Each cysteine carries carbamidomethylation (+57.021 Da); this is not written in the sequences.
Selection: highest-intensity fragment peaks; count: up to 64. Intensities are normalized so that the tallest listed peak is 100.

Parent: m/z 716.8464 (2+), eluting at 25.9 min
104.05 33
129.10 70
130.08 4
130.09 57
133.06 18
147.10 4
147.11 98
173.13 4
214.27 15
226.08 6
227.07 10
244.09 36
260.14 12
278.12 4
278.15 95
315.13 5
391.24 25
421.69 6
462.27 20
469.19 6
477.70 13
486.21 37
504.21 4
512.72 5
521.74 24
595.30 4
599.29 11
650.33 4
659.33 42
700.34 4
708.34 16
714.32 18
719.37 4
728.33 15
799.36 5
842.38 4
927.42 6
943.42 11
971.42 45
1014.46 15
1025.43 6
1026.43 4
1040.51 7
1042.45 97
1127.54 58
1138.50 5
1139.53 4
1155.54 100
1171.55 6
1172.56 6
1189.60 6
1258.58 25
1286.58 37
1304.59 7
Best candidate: DQAQRDQEALMK (0.99)
PTMs: none | Molecular formula: C57H97N19O22S | Precursor error: +0.4 ppm | Share of listed intensity explained: 90% | Backbone bonds with an ion: 10 of 11 | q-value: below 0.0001 | Protein match: FERM domain-containing protein (DPMN_055454, A0A9D4CQT9) | Precursor neutral mass: 1431.678 Da
Fragment ions:
104.05 33 imm M
129.10 70 y1-H2O
130.08 4 n/a
130.09 57 y1-NH3
133.06 18 n/a
147.10 4 n/a
147.11 98 y1
173.13 4 n/a
214.27 15 n/a
226.08 6 b2-H2O
227.07 10 b2-NH3
244.09 36 b2
260.14 12 y2-H2O
278.12 4 n/a
278.15 95 y2
315.13 5 b3
391.24 25 y3
421.69 6 b7²⁺
462.27 20 y4
469.19 6 n/a
477.70 13 b8-NH3²⁺
486.21 37 b8²⁺
504.21 4 n/a
512.72 5 b9-H2O²⁺
521.74 24 b9²⁺
595.30 4 y10²⁺
599.29 11 b5
650.33 4 y11-H2O²⁺
659.33 42 y11²⁺
700.34 4 n/a
708.34 16 prec-NH3²⁺
714.32 18 b6
719.37 4 y6
728.33 15 n/a
799.36 5 n/a
842.38 4 b7
927.42 6 n/a
943.42 11 a8
971.42 45 b8
1014.46 15 a9
1025.43 6 b9-NH3
1026.43 4 n/a
1040.51 7 n/a
1042.45 97 b9
1127.54 58 a10
1138.50 5 b10-NH3
1139.53 4 n/a
1155.54 100 b10
1171.55 6 n/a
1172.56 6 y10-NH3
1189.60 6 y10
1258.58 25 a11
1286.58 37 b11
1304.59 7 n/a

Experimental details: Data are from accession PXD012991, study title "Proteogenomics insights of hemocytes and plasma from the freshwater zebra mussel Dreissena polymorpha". Origin (species): Dreissena polymorpha. Proteins run briefly into SDS-PAGE, excised as a single band, trypsin digested; peptides analysed by LC-MS/MS on a Q Exactive HF. Enzyme used for proteolysis: trypsin.